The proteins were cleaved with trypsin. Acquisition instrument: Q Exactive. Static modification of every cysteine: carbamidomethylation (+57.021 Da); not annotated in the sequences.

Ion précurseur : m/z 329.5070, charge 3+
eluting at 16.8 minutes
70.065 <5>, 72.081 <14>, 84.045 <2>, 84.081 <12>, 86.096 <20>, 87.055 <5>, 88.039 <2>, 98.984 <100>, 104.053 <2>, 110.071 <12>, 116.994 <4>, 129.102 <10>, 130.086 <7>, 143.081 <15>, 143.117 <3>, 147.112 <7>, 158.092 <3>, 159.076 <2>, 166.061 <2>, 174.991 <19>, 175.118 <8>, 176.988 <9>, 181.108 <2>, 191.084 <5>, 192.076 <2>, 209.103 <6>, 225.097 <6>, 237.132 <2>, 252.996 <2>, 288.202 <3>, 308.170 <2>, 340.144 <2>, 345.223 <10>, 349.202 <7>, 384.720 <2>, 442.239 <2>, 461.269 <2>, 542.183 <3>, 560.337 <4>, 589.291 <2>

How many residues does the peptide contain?
9 residues long.

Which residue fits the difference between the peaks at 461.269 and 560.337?
The two peaks differ by 99.068; this matches valine (V), residue mass 99.068.

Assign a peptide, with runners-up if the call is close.
SMAHVNSLK
P(correct): 99%

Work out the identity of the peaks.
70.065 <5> ?, 72.081 <14> immonium V, 84.045 <2> ?, 84.081 <12> immonium K-NH3, 86.096 <20> immonium L/I, 87.055 <5> immonium N, 88.039 <2> ?, 98.984 <100> ?, 104.053 <2> immonium M, 110.071 <12> immonium H, 116.994 <4> ?, 129.102 <10> y1-H2O, 130.086 <7> y1-NH3, 143.081 <15> ?, 143.117 <3> ?, 147.112 <7> y1, 158.092 <3> ?, 159.076 <2> ?, 166.061 <2> ?, 174.991 <19> ?, 175.118 <8> ?, 176.988 <9> ?, 181.108 <2> ?, 191.084 <5> a2, 192.076 <2> ?, 209.103 <6> ?, 225.097 <6> ?, 237.132 <2> ?, 252.996 <2> ?, 288.202 <3> ?, 308.170 <2> int AHV, 340.144 <2> int MAH, 345.223 <10> ?, 349.202 <7> y6++, 384.720 <2> y7++, 442.239 <2> ?, 461.269 <2> y4, 542.183 <3> ?, 560.337 <4> y5, 589.291 <2> ?

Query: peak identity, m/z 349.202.
The ion observed at m/z 349.202 is y6++. It represents the last 6 residues (HVNSLK), charge 2+.

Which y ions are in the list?
y1, y4, y5, y6 and y7.

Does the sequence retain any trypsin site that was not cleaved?
Missed cleavages: none.

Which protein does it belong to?
Anion exchange protein (MEDL_18514, A0A8S3R5U8), residues 907 to 915 (shared; other genes: 1).